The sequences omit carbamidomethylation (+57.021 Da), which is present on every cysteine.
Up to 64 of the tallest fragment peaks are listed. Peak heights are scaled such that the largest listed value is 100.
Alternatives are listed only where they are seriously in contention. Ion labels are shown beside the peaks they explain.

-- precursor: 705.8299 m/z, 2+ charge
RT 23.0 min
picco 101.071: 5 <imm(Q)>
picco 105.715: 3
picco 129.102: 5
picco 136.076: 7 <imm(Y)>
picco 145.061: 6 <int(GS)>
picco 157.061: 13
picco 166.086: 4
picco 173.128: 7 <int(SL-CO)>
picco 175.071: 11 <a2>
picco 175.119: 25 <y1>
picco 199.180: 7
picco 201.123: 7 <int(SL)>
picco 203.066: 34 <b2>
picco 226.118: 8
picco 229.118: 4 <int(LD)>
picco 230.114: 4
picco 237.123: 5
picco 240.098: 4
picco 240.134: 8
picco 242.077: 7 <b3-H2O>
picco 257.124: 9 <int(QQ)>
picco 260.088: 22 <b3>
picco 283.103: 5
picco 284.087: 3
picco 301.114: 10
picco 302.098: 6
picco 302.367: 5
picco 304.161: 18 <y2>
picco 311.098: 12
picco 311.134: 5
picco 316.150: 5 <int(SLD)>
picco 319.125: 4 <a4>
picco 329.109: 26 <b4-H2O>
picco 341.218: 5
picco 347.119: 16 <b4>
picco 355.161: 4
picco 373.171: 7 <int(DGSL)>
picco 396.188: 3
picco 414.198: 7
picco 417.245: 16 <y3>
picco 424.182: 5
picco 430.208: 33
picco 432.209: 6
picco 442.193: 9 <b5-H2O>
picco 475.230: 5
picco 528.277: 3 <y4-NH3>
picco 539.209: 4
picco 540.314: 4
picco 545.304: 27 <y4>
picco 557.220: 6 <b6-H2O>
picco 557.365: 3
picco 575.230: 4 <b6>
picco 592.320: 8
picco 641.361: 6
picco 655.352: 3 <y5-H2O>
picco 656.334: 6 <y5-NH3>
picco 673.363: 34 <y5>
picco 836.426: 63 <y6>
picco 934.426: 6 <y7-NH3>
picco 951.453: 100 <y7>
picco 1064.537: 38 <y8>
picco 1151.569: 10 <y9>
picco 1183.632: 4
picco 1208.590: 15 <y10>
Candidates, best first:
* SDGSLDYQQLER | confident, 99%
Calculated mass: 1409.6423 Da
Bond coverage: 10 of 11
Source protein: Cell division protein FtsZ (ftsZ, A0A2S6EV62)
Protein positions: 344-355
Measured neutral mass: 1409.645 Da
Stretches of unproven order: S1-D2

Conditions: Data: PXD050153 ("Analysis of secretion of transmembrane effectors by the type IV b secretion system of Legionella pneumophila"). This one is from Legionella pneumophila. Protease used: trypsin. MS/MS on Q Exactive, fragmentation by HCD.